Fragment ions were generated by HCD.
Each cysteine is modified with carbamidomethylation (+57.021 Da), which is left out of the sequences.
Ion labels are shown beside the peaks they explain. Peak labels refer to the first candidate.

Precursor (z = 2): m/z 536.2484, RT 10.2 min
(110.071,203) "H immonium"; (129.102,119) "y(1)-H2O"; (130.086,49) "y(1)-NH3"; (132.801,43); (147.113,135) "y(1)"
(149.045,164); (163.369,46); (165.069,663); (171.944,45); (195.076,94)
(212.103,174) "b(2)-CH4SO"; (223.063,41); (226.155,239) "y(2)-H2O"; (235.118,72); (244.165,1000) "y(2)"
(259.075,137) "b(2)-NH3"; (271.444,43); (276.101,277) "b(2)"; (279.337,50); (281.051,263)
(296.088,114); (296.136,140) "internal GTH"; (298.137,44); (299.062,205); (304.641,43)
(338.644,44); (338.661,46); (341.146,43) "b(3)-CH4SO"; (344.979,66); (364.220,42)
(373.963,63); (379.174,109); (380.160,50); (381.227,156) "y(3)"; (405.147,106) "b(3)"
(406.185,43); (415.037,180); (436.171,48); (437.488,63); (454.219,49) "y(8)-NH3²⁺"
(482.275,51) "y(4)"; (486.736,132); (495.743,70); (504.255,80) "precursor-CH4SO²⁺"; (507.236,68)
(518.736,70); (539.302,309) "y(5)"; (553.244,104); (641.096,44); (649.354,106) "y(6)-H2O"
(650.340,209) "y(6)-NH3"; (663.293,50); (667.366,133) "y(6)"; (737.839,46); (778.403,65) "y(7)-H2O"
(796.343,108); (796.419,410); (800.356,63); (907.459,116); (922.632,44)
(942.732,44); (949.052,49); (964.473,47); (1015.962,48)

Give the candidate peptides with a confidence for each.
  M(ox)QEQGTHPK	very high, 99%